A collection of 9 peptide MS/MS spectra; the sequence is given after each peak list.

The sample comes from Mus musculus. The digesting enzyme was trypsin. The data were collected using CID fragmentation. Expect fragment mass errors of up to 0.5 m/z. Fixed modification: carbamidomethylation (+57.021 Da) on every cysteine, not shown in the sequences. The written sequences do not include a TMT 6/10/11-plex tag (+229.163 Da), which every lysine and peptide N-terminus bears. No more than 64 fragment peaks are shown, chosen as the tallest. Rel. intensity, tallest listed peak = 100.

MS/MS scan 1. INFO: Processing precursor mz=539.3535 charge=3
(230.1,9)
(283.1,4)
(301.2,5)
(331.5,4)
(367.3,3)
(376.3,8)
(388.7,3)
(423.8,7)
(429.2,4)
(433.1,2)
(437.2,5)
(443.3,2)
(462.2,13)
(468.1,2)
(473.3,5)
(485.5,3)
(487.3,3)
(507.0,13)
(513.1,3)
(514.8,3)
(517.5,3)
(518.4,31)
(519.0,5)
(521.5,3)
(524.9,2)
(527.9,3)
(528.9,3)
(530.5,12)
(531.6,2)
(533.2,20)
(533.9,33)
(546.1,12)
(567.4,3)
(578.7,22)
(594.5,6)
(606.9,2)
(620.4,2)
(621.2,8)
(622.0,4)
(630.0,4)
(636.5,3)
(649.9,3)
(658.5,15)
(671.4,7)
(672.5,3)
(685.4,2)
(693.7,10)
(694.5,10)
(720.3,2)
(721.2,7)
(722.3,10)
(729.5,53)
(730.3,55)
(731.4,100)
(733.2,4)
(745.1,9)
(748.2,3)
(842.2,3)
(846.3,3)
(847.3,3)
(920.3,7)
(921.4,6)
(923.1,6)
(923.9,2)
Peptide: AQNQVLKK (0.99)
Mass error: -0.2 ppm
Backbone bonds with an ion: 4 of 7
Protein match: Protein phosphatase 1 regulatory subunit 21 (Ppp1r21, Q3TDD9)
Peak identities: 301.2 (b1+); 376.3 (y1+); 429.2 (b2+); 473.3 (y4++); 594.5 (y6++); 621.2 (b7++); 658.5 (y7++); 671.4 (b4+); 672.5 (b4+ isotope)

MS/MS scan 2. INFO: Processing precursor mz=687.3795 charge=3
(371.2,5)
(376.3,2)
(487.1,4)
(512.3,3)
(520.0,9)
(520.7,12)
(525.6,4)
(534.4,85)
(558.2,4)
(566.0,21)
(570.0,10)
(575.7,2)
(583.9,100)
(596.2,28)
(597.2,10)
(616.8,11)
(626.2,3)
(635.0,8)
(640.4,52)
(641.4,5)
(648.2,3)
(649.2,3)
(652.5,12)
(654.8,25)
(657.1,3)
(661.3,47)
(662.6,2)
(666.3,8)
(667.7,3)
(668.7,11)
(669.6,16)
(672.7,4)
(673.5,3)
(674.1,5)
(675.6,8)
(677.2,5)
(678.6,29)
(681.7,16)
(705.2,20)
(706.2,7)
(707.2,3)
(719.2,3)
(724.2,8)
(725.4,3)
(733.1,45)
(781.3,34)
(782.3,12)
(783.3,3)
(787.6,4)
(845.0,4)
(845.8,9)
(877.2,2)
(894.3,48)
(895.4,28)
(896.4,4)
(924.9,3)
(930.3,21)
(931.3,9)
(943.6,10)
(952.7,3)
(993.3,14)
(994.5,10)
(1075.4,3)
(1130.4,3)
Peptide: QEAFPQHVLGQPQPVR (0.99)
Mass error: +0.0 ppm
Backbone bonds with an ion: 11 of 15
Protein match: Myocardin-related transcription factor B (Mrtfb, P59759)
Peak identities: 371.2 (y3+); 487.1 (b2+); 534.4 (b7++); 558.2 (b3+); 566.0 (y10++); 583.9 (b8++); 596.2 (y5+); 597.2 (y5+ isotope); 640.4 (b9++); 668.7 (b10++); 677.2 (a4+); 678.6 (y12++); 705.2 (b4+); 706.2 (b4+ isotope); 724.2 (y6+); 725.4 (y6+ isotope); 733.1 (b11++); 781.3 (y7+); 782.3 (y7+ isotope); 845.8 (b13++); 894.3 (y8+); 895.4 (y8+ isotope); 930.3 (b6+); 931.3 (b6+ isotope); 943.6 (b15++); 993.3 (y9+); 994.5 (y9+ isotope); 1130.4 (y10+)

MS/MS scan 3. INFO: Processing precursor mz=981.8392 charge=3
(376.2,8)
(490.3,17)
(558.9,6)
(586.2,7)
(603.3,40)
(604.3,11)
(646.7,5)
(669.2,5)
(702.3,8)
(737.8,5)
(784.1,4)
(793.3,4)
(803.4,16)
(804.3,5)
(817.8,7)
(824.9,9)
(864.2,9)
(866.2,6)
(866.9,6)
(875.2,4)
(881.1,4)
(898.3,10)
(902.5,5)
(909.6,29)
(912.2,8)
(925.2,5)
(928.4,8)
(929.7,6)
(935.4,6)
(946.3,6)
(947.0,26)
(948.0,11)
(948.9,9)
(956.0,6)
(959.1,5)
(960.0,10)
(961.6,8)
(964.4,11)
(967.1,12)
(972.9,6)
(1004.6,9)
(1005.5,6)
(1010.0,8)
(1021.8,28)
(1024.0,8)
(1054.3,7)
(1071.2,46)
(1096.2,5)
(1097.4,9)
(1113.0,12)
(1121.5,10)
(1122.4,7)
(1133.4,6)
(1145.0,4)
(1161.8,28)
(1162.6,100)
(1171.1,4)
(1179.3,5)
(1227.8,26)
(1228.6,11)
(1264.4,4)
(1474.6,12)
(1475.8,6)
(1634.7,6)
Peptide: SSYLLAADSEAEMEEWVTVLNK (0.99)
Mass error: -1.1 ppm
Backbone bonds with an ion: 9 of 21
Protein match: Dedicator of cytokinesis protein 9 (Dock9, Q8BIK4)
Peak identities: 490.3 (y2+); 586.2 (y3-NH3+); 603.3 (y3+); 604.3 (y3+ isotope); 669.2 (b11++); 702.3 (y4+); 793.3 (b5+); 803.4 (y5+); 804.3 (y5+ isotope); 864.2 (b6+ or b14++); 902.5 (y6+); 928.4 (b15++); 935.4 (b7+); 1021.8 (b16++); 1071.2 (b17++); 1113.0 (b18-H2O++ or b18-NH3++); 1121.5 (b18++); 1171.1 (b19++); 1227.8 (b20++)

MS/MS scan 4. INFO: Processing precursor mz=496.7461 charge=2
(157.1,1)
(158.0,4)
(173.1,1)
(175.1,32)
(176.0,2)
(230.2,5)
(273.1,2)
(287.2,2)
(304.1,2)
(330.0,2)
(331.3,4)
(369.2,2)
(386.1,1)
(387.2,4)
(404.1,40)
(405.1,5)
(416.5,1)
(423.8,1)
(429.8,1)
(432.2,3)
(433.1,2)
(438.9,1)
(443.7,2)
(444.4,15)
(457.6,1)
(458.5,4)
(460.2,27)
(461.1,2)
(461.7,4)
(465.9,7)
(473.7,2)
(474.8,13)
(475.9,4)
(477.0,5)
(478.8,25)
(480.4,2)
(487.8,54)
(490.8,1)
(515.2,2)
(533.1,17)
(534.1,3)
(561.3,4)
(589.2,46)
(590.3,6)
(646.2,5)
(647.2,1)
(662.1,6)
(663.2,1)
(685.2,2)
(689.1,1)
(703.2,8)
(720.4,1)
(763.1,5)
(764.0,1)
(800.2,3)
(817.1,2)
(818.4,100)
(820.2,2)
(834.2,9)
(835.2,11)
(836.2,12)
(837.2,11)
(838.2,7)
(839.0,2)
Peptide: TEEGGDR (0.99)
Mass error: +0.3 ppm
Backbone bonds with an ion: 6 of 6
Protein match: MAP/microtubule affinity-regulating kinase 4 (Mark4, Q8CIP4)
Peak identities: 158.0 (y1-NH3+); 175.1 (y1+); 331.3 (b1+); 387.2 (y4-NH3+); 404.1 (y4+); 405.1 (y4+ isotope); 432.2 (a2+); 460.2 (b2+); 461.1 (b2+ isotope); 487.8 (p-H2O++); 515.2 (y5-H2O+); 533.1 (y5+); 534.1 (y5+ isotope); 561.3 (a3+); 589.2 (b3+); 590.3 (b3+ isotope); 646.2 (b4+); 647.2 (b4+ isotope); 662.1 (y6+); 663.2 (y6+ isotope); 703.2 (b5+); 800.2 (b6-H2O+); 818.4 (b6+)

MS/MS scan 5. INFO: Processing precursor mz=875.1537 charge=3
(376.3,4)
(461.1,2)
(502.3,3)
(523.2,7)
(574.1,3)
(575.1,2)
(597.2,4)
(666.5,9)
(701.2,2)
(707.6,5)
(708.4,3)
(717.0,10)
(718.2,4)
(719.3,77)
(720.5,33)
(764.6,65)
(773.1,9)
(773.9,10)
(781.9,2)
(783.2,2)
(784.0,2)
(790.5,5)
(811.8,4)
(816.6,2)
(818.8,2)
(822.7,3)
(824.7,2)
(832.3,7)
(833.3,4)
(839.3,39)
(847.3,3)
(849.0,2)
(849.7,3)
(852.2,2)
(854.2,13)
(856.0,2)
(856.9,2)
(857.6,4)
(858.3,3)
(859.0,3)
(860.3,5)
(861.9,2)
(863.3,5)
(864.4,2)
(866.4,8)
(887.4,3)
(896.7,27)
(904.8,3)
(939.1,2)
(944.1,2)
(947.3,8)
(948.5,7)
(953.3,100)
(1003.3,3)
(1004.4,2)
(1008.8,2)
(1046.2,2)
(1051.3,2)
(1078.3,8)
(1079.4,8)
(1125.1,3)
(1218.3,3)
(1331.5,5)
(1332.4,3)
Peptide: VTPEEFASQITLMDIPVFK (0.99)
Mass error: +0.3 ppm
Backbone bonds with an ion: 9 of 18
Protein match: Ras-specific guanine nucleotide-releasing factor RalGPS1 (Ralgps1, A2AR50)
Peak identities: 376.3 (y1+); 523.2 (y2+); 666.5 (b10++); 717.0 (b11++); 719.3 (y4+); 720.5 (y4+ isotope); 764.6 (b12-H2O++); 773.9 (b12++); 832.3 (y5+); 833.3 (y5+ isotope); 839.3 (b13++); 896.7 (b14++); 947.3 (y6+); 953.3 (b15++); 1003.3 (b7+); 1078.3 (y7+); 1331.5 (b10+); 1332.4 (b10+ isotope)

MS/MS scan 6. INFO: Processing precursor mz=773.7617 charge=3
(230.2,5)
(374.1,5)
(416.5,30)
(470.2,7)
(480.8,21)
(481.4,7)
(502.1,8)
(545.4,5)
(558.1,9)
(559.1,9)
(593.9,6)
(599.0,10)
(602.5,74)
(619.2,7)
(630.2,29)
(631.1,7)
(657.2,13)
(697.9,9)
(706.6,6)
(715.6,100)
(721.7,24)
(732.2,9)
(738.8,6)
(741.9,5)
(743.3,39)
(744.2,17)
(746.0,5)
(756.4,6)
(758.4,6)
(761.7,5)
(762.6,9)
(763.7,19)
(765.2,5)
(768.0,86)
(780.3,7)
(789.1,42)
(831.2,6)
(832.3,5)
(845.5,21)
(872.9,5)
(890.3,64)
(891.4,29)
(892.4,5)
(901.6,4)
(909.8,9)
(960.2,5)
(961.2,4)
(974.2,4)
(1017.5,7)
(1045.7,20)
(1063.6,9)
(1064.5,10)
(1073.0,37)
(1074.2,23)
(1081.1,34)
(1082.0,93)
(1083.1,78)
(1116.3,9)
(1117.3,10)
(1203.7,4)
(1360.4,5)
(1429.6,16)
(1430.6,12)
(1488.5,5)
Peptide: GSQQLFPENEEVISKR (0.99)
Mass error: -0.1 ppm
Backbone bonds with an ion: 12 of 15
Peak identities: 374.1 (b2+); 416.5 (y5++); 480.8 (y6++); 502.1 (b3+); 545.4 (y7++); 602.5 (y8++); 619.2 (y3+); 630.2 (b4+); 631.1 (b4+ isotope); 715.6 (y10++); 732.2 (y4+); 743.3 (b5+); 744.2 (b5+ isotope); 768.0 (p-H2O+++); 789.1 (y11++); 831.2 (y5+); 845.5 (y12++); 890.3 (b6+); 891.4 (b6+ isotope); 909.8 (y13++); 1064.5 (b15-NH3++ or b15-H2O++); 1073.0 (b15++); 1116.3 (b8+); 1203.7 (y8+); 1429.6 (y10+); 1430.6 (y10+ isotope); 1488.5 (b11+)

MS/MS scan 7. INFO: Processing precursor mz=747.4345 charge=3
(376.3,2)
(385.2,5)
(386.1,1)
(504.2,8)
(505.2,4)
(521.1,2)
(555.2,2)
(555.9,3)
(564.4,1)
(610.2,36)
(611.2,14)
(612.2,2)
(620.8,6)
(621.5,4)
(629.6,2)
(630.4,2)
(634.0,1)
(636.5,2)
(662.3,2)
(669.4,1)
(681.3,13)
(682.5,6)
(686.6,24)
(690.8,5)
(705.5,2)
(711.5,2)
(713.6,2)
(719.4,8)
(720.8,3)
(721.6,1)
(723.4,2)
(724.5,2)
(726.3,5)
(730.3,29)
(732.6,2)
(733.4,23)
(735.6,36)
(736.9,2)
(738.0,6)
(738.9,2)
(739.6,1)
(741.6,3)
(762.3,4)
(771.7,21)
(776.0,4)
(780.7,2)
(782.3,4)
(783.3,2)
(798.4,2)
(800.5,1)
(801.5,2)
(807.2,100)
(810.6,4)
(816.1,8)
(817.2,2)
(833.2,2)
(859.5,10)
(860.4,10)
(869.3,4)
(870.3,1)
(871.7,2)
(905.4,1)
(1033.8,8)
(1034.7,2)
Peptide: SDVLVVVVSMLSTAPQPIR (0.90)
Mass error: +0.2 ppm
Backbone bonds with an ion: 6 of 18
Protein match: ADP-ribosylation factor-binding protein GGA1 (Gga1, Q8R0H9)
Peak identities: 385.2 (y3+); 386.1 (y3+ isotope); 555.2 (b9-H2O++); 610.2 (y5+); 611.2 (y5+ isotope); 620.8 (b10-H2O++); 681.3 (y6+); 686.6 (b11++); 690.8 (y13-H2O++); 720.8 (b12-H2O++); 730.3 (b12++); 782.3 (y7+); 783.3 (y7+ isotope); 807.2 (b14-H2O++); 869.3 (y8+); 870.3 (y8+ isotope); 1033.8 (b18++)

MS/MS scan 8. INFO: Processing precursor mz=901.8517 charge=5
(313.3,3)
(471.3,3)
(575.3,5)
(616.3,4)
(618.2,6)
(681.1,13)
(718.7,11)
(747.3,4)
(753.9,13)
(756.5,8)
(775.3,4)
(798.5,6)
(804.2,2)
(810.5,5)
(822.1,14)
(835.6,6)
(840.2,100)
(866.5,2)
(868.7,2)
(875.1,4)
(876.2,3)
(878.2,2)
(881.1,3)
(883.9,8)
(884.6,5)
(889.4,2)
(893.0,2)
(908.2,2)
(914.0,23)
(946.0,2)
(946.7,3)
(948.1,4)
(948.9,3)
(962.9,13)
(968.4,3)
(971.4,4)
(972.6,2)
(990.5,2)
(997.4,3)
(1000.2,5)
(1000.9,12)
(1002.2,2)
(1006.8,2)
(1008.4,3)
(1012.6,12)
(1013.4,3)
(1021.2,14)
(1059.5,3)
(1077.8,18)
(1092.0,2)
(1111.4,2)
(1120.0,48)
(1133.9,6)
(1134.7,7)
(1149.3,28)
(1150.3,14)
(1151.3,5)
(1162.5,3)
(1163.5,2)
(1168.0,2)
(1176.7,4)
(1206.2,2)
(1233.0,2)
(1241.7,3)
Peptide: TLVGCFLCTDRDCNVILGSAQEFLKPSDSFSAGEPR (0.90)
Mass error: -0.2 ppm
Backbone bonds with an ion: 10 of 35
Protein match: N-alpha-acetyltransferase 38, NatC auxiliary subunit (Naa38, Q9D2U5)
Peak identities: 575.3 (y11++); 616.3 (y6+); 753.9 (y12++); 810.5 (y13++); 883.9 (y14++); 1012.6 (y16++); 1021.2 (b15++); 1077.8 (b16++); 1120.0 (y19++); 1149.3 (y11+); 1150.3 (y11+ isotope); 1176.7 (y20++); 1206.2 (b19++); 1241.7 (b20++)

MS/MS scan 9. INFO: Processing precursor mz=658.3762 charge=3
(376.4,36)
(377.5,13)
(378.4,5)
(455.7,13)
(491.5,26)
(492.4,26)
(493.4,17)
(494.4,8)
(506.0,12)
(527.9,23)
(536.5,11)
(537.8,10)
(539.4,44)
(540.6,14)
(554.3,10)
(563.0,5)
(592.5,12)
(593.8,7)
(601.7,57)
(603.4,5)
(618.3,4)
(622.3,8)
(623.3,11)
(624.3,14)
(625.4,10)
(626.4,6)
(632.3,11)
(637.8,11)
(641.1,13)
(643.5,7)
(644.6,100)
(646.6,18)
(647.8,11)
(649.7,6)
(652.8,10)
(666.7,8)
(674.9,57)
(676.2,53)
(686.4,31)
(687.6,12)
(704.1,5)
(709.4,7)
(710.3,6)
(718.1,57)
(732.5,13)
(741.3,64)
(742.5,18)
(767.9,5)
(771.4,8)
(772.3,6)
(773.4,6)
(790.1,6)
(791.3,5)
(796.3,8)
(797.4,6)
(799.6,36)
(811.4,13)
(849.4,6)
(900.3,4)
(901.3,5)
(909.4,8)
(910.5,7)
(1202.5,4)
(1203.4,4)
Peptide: LQPEVITNYFYK (0.90)
Mass error: -0.4 ppm
Backbone bonds with an ion: 6 of 11
Peak identities: 376.4 (y1+); 377.5 (y1+ isotope); 455.7 (b6++); 506.0 (b7++); 539.4 (y2+); 540.6 (y2+ isotope); 563.0 (b8++); 644.6 (b9++); 652.8 (p-H2O+++); 686.4 (y3+); 687.6 (y3+ isotope); 718.1 (b10++); 799.6 (b11++); 849.4 (y4+)